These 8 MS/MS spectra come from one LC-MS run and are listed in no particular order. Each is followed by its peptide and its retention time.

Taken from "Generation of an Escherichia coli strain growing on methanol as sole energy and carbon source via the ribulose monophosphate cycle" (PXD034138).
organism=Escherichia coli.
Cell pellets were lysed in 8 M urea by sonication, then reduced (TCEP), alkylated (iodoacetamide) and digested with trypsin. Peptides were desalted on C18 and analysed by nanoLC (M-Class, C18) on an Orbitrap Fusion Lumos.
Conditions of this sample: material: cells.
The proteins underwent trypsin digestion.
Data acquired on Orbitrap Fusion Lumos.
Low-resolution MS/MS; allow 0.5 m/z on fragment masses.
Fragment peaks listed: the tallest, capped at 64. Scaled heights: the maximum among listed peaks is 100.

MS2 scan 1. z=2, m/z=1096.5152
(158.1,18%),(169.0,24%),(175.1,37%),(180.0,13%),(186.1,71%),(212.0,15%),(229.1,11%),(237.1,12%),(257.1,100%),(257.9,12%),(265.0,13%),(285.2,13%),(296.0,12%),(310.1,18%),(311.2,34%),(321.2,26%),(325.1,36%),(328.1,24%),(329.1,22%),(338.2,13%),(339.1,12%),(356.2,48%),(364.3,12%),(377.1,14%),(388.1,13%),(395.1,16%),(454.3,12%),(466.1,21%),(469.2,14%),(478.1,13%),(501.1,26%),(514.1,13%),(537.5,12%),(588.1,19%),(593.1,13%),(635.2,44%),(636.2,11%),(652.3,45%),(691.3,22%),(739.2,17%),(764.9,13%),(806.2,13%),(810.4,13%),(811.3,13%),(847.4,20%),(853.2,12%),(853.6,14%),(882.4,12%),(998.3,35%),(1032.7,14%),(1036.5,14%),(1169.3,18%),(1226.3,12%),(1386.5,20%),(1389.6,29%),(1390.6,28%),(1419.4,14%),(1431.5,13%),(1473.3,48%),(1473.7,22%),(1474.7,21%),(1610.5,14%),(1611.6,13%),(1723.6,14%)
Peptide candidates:
1. ANAVLLHSC[Carbamidomethyl]EVTSGTPGC[Carbamidomethyl]YR | confident, 99%
Annotated peaks:
(158.1,18%) <a2 or y1-NH3>,(169.0,24%) <b2-NH3>,(175.1,37%) <y1>,(180.0,13%) <unknown>,(186.1,71%) <b2>,(212.0,15%) <unknown>,(229.1,11%) <a3>,(237.1,12%) <unknown>,(257.1,100%) <b3>,(257.9,12%) <unknown>,(265.0,13%) <unknown>,(285.2,13%) <unknown>,(296.0,12%) <unknown>,(310.1,18%) <unknown>,(311.2,34%) <unknown>,(321.2,26%) <y2-NH3>,(325.1,36%) <unknown>,(328.1,24%) <a4>,(329.1,22%) <unknown>,(338.2,13%) <y2 or b4-H2O>,(339.1,12%) <unknown>,(356.2,48%) <b4>,(364.3,12%) <unknown>,(377.1,14%) <unknown>,(388.1,13%) <unknown>,(395.1,16%) <unknown>,(454.3,12%) <unknown>,(466.1,21%) <unknown>,(469.2,14%) <b5>,(478.1,13%) <unknown>,(501.1,26%) <unknown>,(514.1,13%) <unknown>,(537.5,12%) <unknown>,(588.1,19%) <unknown>,(593.1,13%) <unknown>,(635.2,44%) <y5-NH3>,(636.2,11%) <y5-NH3 M+1>,(652.3,45%) <y5>,(691.3,22%) <a7>,(739.2,17%) <unknown>,(764.9,13%) <unknown>,(806.2,13%) <b8 or y14^2>,(810.4,13%) <y7>,(811.3,13%) <unknown>,(847.4,20%) <unknown>,(853.2,12%) <unknown>,(853.6,14%) <unknown>,(882.4,12%) <unknown>,(998.3,35%) <y9>,(1032.7,14%) <unknown>,(1036.5,14%) <unknown>,(1169.3,18%) <unknown>,(1226.3,12%) <y11>,(1386.5,20%) <y12>,(1389.6,29%) <unknown>,(1390.6,28%) <unknown>,(1419.4,14%) <unknown>,(1431.5,13%) <unknown>,(1473.3,48%) <y13>,(1473.7,22%) <unknown>,(1474.7,21%) <unknown>,(1610.5,14%) <y14>,(1611.6,13%) <y14 M+1>,(1723.6,14%) <y15>
Retention time: 72.0 min

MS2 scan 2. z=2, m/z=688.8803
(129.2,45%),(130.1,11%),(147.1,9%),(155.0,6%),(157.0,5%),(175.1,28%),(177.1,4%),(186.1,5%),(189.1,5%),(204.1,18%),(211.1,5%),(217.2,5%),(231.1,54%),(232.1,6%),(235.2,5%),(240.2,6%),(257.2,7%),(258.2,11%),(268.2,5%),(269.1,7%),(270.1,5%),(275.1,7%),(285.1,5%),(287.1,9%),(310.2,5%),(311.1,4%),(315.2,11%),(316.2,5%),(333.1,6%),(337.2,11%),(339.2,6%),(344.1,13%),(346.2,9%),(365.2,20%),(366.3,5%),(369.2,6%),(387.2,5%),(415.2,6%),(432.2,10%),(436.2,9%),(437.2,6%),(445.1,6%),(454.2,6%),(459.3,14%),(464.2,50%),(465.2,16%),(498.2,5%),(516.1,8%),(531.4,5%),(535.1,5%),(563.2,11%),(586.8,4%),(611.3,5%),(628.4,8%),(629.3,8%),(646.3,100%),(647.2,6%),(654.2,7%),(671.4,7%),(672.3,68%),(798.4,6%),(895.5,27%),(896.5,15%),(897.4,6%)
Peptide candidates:
1. SEKHPGPLVVEGK | confident, 99%
Annotated peaks:
(129.2,45%) <y1-H2O>,(130.1,11%) <unknown>,(147.1,9%) <y1>,(155.0,6%) <unknown>,(157.0,5%) <unknown>,(175.1,28%) <unknown>,(177.1,4%) <unknown>,(186.1,5%) <y2-H2O>,(189.1,5%) <a2>,(204.1,18%) <y2>,(211.1,5%) <unknown>,(217.2,5%) <b2>,(231.1,54%) <unknown>,(232.1,6%) <unknown>,(235.2,5%) <unknown>,(240.2,6%) <unknown>,(257.2,7%) <unknown>,(258.2,11%) <unknown>,(268.2,5%) <unknown>,(269.1,7%) <unknown>,(270.1,5%) <unknown>,(275.1,7%) <unknown>,(285.1,5%) <unknown>,(287.1,9%) <unknown>,(310.2,5%) <unknown>,(311.1,4%) <unknown>,(315.2,11%) <y3-H2O>,(316.2,5%) <unknown>,(333.1,6%) <y3>,(337.2,11%) <unknown>,(339.2,6%) <unknown>,(344.1,13%) <unknown>,(346.2,9%) <unknown>,(365.2,20%) <unknown>,(366.3,5%) <unknown>,(369.2,6%) <unknown>,(387.2,5%) <unknown>,(415.2,6%) <unknown>,(432.2,10%) <y4>,(436.2,9%) <unknown>,(437.2,6%) <unknown>,(445.1,6%) <unknown>,(454.2,6%) <a4>,(459.3,14%) <unknown>,(464.2,50%) <b4-H2O>,(465.2,16%) <unknown>,(498.2,5%) <unknown>,(516.1,8%) <unknown>,(531.4,5%) <y5>,(535.1,5%) <unknown>,(563.2,11%) <unknown>,(586.8,4%) <unknown>,(611.3,5%) <unknown>,(628.4,8%) <unknown>,(629.3,8%) <unknown>,(646.3,100%) <unknown>,(647.2,6%) <unknown>,(654.2,7%) <unknown>,(671.4,7%) <unknown>,(672.3,68%) <unknown>,(798.4,6%) <y8>,(895.5,27%) <y9>,(896.5,15%) <y9 M+1>,(897.4,6%) <unknown>
Retention time: 29.9 min

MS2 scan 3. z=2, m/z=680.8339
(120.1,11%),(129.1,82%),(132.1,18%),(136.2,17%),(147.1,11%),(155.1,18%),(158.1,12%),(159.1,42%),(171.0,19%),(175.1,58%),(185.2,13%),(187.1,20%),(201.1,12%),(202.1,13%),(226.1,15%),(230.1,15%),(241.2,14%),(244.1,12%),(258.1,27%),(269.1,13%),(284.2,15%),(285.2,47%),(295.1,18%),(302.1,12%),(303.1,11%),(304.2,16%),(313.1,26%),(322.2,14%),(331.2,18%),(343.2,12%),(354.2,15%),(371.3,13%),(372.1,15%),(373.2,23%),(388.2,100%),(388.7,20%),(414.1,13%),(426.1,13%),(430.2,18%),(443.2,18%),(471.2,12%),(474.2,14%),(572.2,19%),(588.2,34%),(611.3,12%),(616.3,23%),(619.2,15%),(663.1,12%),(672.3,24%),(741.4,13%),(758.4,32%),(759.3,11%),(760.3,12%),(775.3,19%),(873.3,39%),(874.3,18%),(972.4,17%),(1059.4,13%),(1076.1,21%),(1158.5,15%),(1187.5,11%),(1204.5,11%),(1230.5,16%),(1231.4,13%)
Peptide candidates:
1. LGNSVDWERER | confident, 99%
Annotated peaks:
(120.1,11%) <unknown>,(129.1,82%) <unknown>,(132.1,18%) <unknown>,(136.2,17%) <unknown>,(147.1,11%) <unknown>,(155.1,18%) <unknown>,(158.1,12%) <unknown>,(159.1,42%) <imm W>,(171.0,19%) <b2>,(175.1,58%) <y1>,(185.2,13%) <unknown>,(187.1,20%) <unknown>,(201.1,12%) <unknown>,(202.1,13%) <unknown>,(226.1,15%) <unknown>,(230.1,15%) <unknown>,(241.2,14%) <unknown>,(244.1,12%) <unknown>,(258.1,27%) <unknown>,(269.1,13%) <unknown>,(284.2,15%) <unknown>,(285.2,47%) <b3>,(295.1,18%) <unknown>,(302.1,12%) <unknown>,(303.1,11%) <unknown>,(304.2,16%) <y2>,(313.1,26%) <unknown>,(322.2,14%) <unknown>,(331.2,18%) <unknown>,(343.2,12%) <unknown>,(354.2,15%) <b4-H2O>,(371.3,13%) <unknown>,(372.1,15%) <b4>,(373.2,23%) <unknown>,(388.2,100%) <y5^2>,(388.7,20%) <unknown>,(414.1,13%) <unknown>,(426.1,13%) <unknown>,(430.2,18%) <unknown>,(443.2,18%) <y3-NH3 or a5>,(471.2,12%) <b5>,(474.2,14%) <unknown>,(572.2,19%) <y4-NH3>,(588.2,34%) <unknown>,(611.3,12%) <unknown>,(616.3,23%) <unknown>,(619.2,15%) <unknown>,(663.1,12%) <unknown>,(672.3,24%) <unknown>,(741.4,13%) <unknown>,(758.4,32%) <y5-NH3>,(759.3,11%) <y5-NH3 M+1>,(760.3,12%) <unknown>,(775.3,19%) <y5>,(873.3,39%) <y6-NH3 or a8>,(874.3,18%) <unknown>,(972.4,17%) <y7-NH3>,(1059.4,13%) <y8-NH3>,(1076.1,21%) <unknown>,(1158.5,15%) <unknown>,(1187.5,11%) <unknown>,(1204.5,11%) <unknown>,(1230.5,16%) <y10-NH3>,(1231.4,13%) <y10-NH3 M+1>
Retention time: 49.0 min

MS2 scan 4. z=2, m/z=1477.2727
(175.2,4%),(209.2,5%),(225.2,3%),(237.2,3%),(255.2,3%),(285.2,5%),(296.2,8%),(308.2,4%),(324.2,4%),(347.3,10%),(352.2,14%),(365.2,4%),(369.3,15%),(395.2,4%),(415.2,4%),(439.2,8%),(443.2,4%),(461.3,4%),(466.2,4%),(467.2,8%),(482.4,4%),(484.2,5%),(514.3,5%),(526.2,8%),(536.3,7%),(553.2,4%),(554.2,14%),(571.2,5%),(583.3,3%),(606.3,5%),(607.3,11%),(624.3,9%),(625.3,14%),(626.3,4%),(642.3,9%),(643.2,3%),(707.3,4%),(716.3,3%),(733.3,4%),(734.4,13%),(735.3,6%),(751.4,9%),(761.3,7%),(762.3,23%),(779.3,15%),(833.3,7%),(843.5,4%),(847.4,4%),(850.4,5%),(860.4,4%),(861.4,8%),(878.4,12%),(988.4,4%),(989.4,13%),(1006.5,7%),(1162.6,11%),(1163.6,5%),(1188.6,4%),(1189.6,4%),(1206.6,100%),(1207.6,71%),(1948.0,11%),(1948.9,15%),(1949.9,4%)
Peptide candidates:
1. QAFHSAHVQPVFAVLDPVYTYTLPPR | confident, 99%
Annotated peaks:
(175.2,4%) <y1>,(209.2,5%) <unknown>,(225.2,3%) <unknown>,(237.2,3%) <unknown>,(255.2,3%) <y2-NH3>,(285.2,5%) <unknown>,(296.2,8%) <unknown>,(308.2,4%) <unknown>,(324.2,4%) <unknown>,(347.3,10%) <b3>,(352.2,14%) <y3-NH3>,(365.2,4%) <unknown>,(369.3,15%) <y3>,(395.2,4%) <unknown>,(415.2,4%) <unknown>,(439.2,8%) <unknown>,(443.2,4%) <unknown>,(461.3,4%) <unknown>,(466.2,4%) <b4-H2O>,(467.2,8%) <b4-NH3>,(482.4,4%) <y4>,(484.2,5%) <b4>,(514.3,5%) <unknown>,(526.2,8%) <unknown>,(536.3,7%) <unknown>,(553.2,4%) <b5-H2O>,(554.2,14%) <b5-NH3>,(571.2,5%) <b5>,(583.3,3%) <y5>,(606.3,5%) <unknown>,(607.3,11%) <unknown>,(624.3,9%) <b6-H2O>,(625.3,14%) <b6-NH3>,(626.3,4%) <b6-NH3 M+1>,(642.3,9%) <b6>,(643.2,3%) <b6 M+1>,(707.3,4%) <unknown>,(716.3,3%) <unknown>,(733.3,4%) <unknown>,(734.4,13%) <unknown>,(735.3,6%) <unknown>,(751.4,9%) <a7>,(761.3,7%) <b7-H2O>,(762.3,23%) <b7-NH3>,(779.3,15%) <b7>,(833.3,7%) <unknown>,(843.5,4%) <unknown>,(847.4,4%) <y7>,(850.4,5%) <a8>,(860.4,4%) <b8-H2O>,(861.4,8%) <b8-NH3>,(878.4,12%) <b8>,(988.4,4%) <b9-H2O>,(989.4,13%) <b9-NH3>,(1006.5,7%) <b9>,(1162.6,11%) <unknown>,(1163.6,5%) <unknown>,(1188.6,4%) <y10-H2O>,(1189.6,4%) <unknown>,(1206.6,100%) <y10>,(1207.6,71%) <y10 M+1>,(1948.0,11%) <y17>,(1948.9,15%) <y17 M+1>,(1949.9,4%) <unknown>
Retention time: 127.9 min

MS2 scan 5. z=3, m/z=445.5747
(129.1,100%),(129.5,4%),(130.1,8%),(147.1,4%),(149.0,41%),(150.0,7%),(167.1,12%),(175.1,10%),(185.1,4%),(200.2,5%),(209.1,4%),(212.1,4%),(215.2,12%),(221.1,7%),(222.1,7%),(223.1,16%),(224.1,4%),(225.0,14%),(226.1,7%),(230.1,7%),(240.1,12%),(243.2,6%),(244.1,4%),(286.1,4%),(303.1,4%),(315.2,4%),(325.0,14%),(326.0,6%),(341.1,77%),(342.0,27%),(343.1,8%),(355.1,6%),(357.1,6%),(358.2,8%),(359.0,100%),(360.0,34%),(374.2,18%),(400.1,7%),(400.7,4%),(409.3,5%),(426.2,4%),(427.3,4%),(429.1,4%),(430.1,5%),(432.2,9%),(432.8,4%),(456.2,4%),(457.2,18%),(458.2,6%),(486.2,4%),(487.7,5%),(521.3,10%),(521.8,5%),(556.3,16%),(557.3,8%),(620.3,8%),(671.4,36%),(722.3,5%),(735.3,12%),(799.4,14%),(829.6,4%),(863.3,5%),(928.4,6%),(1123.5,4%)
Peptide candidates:
1. TKLEKDVM[Oxidation]AQR | confident, 99%
Annotated peaks:
(129.1,100%) <unknown>,(129.5,4%) <unknown>,(130.1,8%) <unknown>,(147.1,4%) <unknown>,(149.0,41%) <unknown>,(150.0,7%) <unknown>,(167.1,12%) <unknown>,(175.1,10%) <y1>,(185.1,4%) <unknown>,(200.2,5%) <unknown>,(209.1,4%) <unknown>,(212.1,4%) <b2-H2O>,(215.2,12%) <unknown>,(221.1,7%) <unknown>,(222.1,7%) <unknown>,(223.1,16%) <unknown>,(224.1,4%) <unknown>,(225.0,14%) <unknown>,(226.1,7%) <unknown>,(230.1,7%) <b2>,(240.1,12%) <unknown>,(243.2,6%) <unknown>,(244.1,4%) <unknown>,(286.1,4%) <y2-NH3>,(303.1,4%) <y2>,(315.2,4%) <a3>,(325.0,14%) <unknown>,(326.0,6%) <unknown>,(341.1,77%) <unknown>,(342.0,27%) <unknown>,(343.1,8%) <unknown>,(355.1,6%) <unknown>,(357.1,6%) <y3-NH3>,(358.2,8%) <b6^2>,(359.0,100%) <unknown>,(360.0,34%) <unknown>,(374.2,18%) <y3>,(400.1,7%) <unknown>,(400.7,4%) <unknown>,(409.3,5%) <unknown>,(426.2,4%) <unknown>,(427.3,4%) <unknown>,(429.1,4%) <unknown>,(430.1,5%) <unknown>,(432.2,9%) <y7^2>,(432.8,4%) <unknown>,(456.2,4%) <unknown>,(457.2,18%) <unknown>,(458.2,6%) <unknown>,(486.2,4%) <unknown>,(487.7,5%) <y8-H2O^2>,(521.3,10%) <y4>,(521.8,5%) <unknown>,(556.3,16%) <unknown>,(557.3,8%) <unknown>,(620.3,8%) <y5>,(671.4,36%) <unknown>,(722.3,5%) <unknown>,(735.3,12%) <y6>,(799.4,14%) <unknown>,(829.6,4%) <unknown>,(863.3,5%) <y7>,(928.4,6%) <unknown>,(1123.5,4%) <unknown>
Retention time: 17.3 min

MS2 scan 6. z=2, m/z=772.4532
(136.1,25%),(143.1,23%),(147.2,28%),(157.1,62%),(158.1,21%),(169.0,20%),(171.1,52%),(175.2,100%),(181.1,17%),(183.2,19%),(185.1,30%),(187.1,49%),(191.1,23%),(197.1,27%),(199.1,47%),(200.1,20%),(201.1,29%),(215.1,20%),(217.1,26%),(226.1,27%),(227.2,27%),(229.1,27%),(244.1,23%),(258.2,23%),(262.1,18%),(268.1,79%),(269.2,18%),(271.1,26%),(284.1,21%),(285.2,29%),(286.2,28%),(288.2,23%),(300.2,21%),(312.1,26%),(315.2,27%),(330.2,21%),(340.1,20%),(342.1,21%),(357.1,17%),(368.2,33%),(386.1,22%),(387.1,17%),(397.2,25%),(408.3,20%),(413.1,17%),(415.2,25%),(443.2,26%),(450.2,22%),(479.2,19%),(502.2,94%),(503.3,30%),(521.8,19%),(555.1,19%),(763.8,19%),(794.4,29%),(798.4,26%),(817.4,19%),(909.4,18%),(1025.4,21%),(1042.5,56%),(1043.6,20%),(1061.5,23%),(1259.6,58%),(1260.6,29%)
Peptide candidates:
1. RKPTMLVTDLTLR | confident, 99%
Annotated peaks:
(136.1,25%) <unknown>,(143.1,23%) <unknown>,(147.2,28%) <unknown>,(157.1,62%) <y1-H2O>,(158.1,21%) <unknown>,(169.0,20%) <unknown>,(171.1,52%) <unknown>,(175.2,100%) <y1>,(181.1,17%) <unknown>,(183.2,19%) <unknown>,(185.1,30%) <unknown>,(187.1,49%) <unknown>,(191.1,23%) <unknown>,(197.1,27%) <unknown>,(199.1,47%) <unknown>,(200.1,20%) <unknown>,(201.1,29%) <unknown>,(215.1,20%) <unknown>,(217.1,26%) <unknown>,(226.1,27%) <unknown>,(227.2,27%) <unknown>,(229.1,27%) <unknown>,(244.1,23%) <unknown>,(258.2,23%) <unknown>,(262.1,18%) <unknown>,(268.1,79%) <b2-NH3>,(269.2,18%) <unknown>,(271.1,26%) <y2-NH3>,(284.1,21%) <unknown>,(285.2,29%) <b2>,(286.2,28%) <unknown>,(288.2,23%) <y2>,(300.2,21%) <unknown>,(312.1,26%) <unknown>,(315.2,27%) <unknown>,(330.2,21%) <unknown>,(340.1,20%) <unknown>,(342.1,21%) <unknown>,(357.1,17%) <unknown>,(368.2,33%) <unknown>,(386.1,22%) <unknown>,(387.1,17%) <unknown>,(397.2,25%) <unknown>,(408.3,20%) <unknown>,(413.1,17%) <unknown>,(415.2,25%) <unknown>,(443.2,26%) <unknown>,(450.2,22%) <unknown>,(479.2,19%) <unknown>,(502.2,94%) <y4>,(503.3,30%) <y4 M+1>,(521.8,19%) <unknown>,(555.1,19%) <unknown>,(763.8,19%) <unknown>,(794.4,29%) <unknown>,(798.4,26%) <unknown>,(817.4,19%) <y7>,(909.4,18%) <unknown>,(1025.4,21%) <b9-NH3>,(1042.5,56%) <b9>,(1043.6,20%) <unknown>,(1061.5,23%) <y9>,(1259.6,58%) <y11>,(1260.6,29%) <y11 M+1>
Retention time: 88.7 min

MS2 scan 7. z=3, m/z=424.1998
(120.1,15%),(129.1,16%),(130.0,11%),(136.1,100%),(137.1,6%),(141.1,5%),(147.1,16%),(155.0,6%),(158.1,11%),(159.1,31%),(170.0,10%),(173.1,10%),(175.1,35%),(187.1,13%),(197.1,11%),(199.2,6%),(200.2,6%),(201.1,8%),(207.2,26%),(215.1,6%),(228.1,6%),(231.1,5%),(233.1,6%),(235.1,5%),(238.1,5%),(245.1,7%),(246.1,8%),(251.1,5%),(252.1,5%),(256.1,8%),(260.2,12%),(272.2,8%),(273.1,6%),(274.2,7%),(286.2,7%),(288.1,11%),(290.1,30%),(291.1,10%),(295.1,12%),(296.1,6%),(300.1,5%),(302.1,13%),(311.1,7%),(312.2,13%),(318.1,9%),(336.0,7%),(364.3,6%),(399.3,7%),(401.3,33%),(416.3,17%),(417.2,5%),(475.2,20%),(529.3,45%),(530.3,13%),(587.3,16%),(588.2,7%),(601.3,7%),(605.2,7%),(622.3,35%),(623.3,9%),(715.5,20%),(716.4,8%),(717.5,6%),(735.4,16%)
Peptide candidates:
1. AYDGEIFYHR | confident, 99%
Annotated peaks:
(120.1,15%) <imm F>,(129.1,16%) <unknown>,(130.0,11%) <unknown>,(136.1,100%) <imm Y>,(137.1,6%) <unknown>,(141.1,5%) <unknown>,(147.1,16%) <unknown>,(155.0,6%) <unknown>,(158.1,11%) <y1-NH3>,(159.1,31%) <unknown>,(170.0,10%) <unknown>,(173.1,10%) <unknown>,(175.1,35%) <y1>,(187.1,13%) <unknown>,(197.1,11%) <unknown>,(199.2,6%) <unknown>,(200.2,6%) <unknown>,(201.1,8%) <unknown>,(207.2,26%) <a2>,(215.1,6%) <unknown>,(228.1,6%) <unknown>,(231.1,5%) <unknown>,(233.1,6%) <unknown>,(235.1,5%) <b2>,(238.1,5%) <y3^2>,(245.1,7%) <unknown>,(246.1,8%) <y5^3>,(251.1,5%) <unknown>,(252.1,5%) <unknown>,(256.1,8%) <unknown>,(260.2,12%) <unknown>,(272.2,8%) <unknown>,(273.1,6%) <unknown>,(274.2,7%) <unknown>,(286.2,7%) <unknown>,(288.1,11%) <unknown>,(290.1,30%) <unknown>,(291.1,10%) <unknown>,(295.1,12%) <y2-NH3>,(296.1,6%) <unknown>,(300.1,5%) <unknown>,(302.1,13%) <unknown>,(311.1,7%) <unknown>,(312.2,13%) <y2>,(318.1,9%) <unknown>,(336.0,7%) <unknown>,(364.3,6%) <unknown>,(399.3,7%) <unknown>,(401.3,33%) <unknown>,(416.3,17%) <unknown>,(417.2,5%) <unknown>,(475.2,20%) <y3>,(529.3,45%) <unknown>,(530.3,13%) <unknown>,(587.3,16%) <unknown>,(588.2,7%) <unknown>,(601.3,7%) <unknown>,(605.2,7%) <unknown>,(622.3,35%) <y4>,(623.3,9%) <y4 M+1>,(715.5,20%) <unknown>,(716.4,8%) <unknown>,(717.5,6%) <unknown>,(735.4,16%) <y5>
Retention time: 65.6 min

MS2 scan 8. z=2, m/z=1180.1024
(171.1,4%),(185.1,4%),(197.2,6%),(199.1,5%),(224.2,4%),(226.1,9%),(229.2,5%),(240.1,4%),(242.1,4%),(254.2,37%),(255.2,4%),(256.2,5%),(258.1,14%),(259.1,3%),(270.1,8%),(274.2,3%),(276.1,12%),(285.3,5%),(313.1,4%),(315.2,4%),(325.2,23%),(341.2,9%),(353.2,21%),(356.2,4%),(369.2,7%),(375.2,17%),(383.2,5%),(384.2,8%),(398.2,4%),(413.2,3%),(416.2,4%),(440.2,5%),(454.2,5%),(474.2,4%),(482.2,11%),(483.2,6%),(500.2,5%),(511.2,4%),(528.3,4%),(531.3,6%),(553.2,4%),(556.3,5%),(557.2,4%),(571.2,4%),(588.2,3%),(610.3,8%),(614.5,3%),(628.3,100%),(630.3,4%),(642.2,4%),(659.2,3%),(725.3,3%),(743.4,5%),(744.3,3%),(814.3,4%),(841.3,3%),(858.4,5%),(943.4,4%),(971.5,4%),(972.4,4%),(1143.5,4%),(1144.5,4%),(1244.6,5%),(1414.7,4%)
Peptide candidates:
1. KIAAGDTSNLGDTSTLADPGVVEK | confident, 99%
Annotated peaks:
(171.1,4%) <unknown>,(185.1,4%) <unknown>,(197.2,6%) <unknown>,(199.1,5%) <unknown>,(224.2,4%) <b2-H2O>,(226.1,9%) <unknown>,(229.2,5%) <unknown>,(240.1,4%) <unknown>,(242.1,4%) <b2>,(254.2,37%) <unknown>,(255.2,4%) <unknown>,(256.2,5%) <unknown>,(258.1,14%) <y2-H2O>,(259.1,3%) <unknown>,(270.1,8%) <unknown>,(274.2,3%) <unknown>,(276.1,12%) <y2>,(285.3,5%) <a3>,(313.1,4%) <b3>,(315.2,4%) <unknown>,(325.2,23%) <unknown>,(341.2,9%) <unknown>,(353.2,21%) <unknown>,(356.2,4%) <a4>,(369.2,7%) <unknown>,(375.2,17%) <y3>,(383.2,5%) <unknown>,(384.2,8%) <b4>,(398.2,4%) <unknown>,(413.2,3%) <a5>,(416.2,4%) <unknown>,(440.2,5%) <unknown>,(454.2,5%) <unknown>,(474.2,4%) <y4>,(482.2,11%) <unknown>,(483.2,6%) <unknown>,(500.2,5%) <unknown>,(511.2,4%) <unknown>,(528.3,4%) <a6>,(531.3,6%) <y5>,(553.2,4%) <unknown>,(556.3,5%) <b6>,(557.2,4%) <unknown>,(571.2,4%) <unknown>,(588.2,3%) <unknown>,(610.3,8%) <y6-H2O>,(614.5,3%) <unknown>,(628.3,100%) <y6>,(630.3,4%) <unknown>,(642.2,4%) <unknown>,(659.2,3%) <unknown>,(725.3,3%) <y7-H2O>,(743.4,5%) <y7>,(744.3,3%) <unknown>,(814.3,4%) <y8>,(841.3,3%) <b9-NH3>,(858.4,5%) <b9>,(943.4,4%) <unknown>,(971.5,4%) <b10>,(972.4,4%) <unknown>,(1143.5,4%) <b12>,(1144.5,4%) <b12 M+1>,(1244.6,5%) <b13>,(1414.7,4%) <b15-H2O>
Retention time: 79.6 min